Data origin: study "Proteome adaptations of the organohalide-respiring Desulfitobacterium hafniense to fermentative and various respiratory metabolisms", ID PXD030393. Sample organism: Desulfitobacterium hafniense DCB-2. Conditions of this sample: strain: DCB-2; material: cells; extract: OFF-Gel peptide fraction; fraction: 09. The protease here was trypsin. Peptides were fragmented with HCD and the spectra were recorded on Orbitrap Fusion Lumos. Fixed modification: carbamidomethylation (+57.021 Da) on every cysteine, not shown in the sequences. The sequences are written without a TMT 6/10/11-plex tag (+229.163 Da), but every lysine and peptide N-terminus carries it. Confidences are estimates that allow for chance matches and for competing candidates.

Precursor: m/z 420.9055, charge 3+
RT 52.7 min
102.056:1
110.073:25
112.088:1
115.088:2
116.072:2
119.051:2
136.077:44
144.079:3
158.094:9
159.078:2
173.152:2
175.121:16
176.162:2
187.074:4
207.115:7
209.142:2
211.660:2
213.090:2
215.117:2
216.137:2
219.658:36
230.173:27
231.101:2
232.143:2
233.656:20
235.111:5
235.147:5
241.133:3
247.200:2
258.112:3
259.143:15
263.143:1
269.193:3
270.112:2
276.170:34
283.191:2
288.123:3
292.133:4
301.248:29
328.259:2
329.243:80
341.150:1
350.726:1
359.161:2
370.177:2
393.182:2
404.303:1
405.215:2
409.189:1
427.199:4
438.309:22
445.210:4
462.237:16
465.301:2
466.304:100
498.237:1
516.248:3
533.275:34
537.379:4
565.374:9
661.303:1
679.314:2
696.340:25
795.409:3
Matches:
1. VHVYAGETR, secure
Modified residues: only the fixed ones
Molecular formula: C53[13C]4H90N15[15N]O16
Monoisotopic mass: 1259.6825 Da
Mass error: +9.6 ppm
Backbone bonds with an ion: 8 of 8
Taxon: Desulfitobacterium hafniense
Marked peaks: 175.121 y1, 276.170 y2, 405.215 y3, 462.237 y4, 533.275 y5, 696.340 y6, 795.409 y7, 329.243 b1, 466.304 b2, 233.656 b2^2, 565.374 b3, 283.191 b3^2, 158.094 y1-NH3, 259.143 y2-NH3, 445.210 y4-NH3, 516.248 y5-NH3, 679.314 y6-NH3, 301.248 a1, 438.309 a2, 537.379 a3, 159.078 internal-GE-CO, 187.074 internal-GE, 207.115 internal-YA-CO, 213.090 internal-ET-H2O, 231.101 internal-ET, 235.111 internal-YA, 235.147 internal-VY-CO, 258.112 internal-AGE, 263.143 internal-VY, 270.112 internal-GET-H2O, 288.123 internal-GET, 292.133 internal-YAG, 359.161 internal-AGET, 102.056 imm. E, 110.073 imm. H, 112.088 imm. R-NH3, 136.077 imm. Y, 230.173 whole tag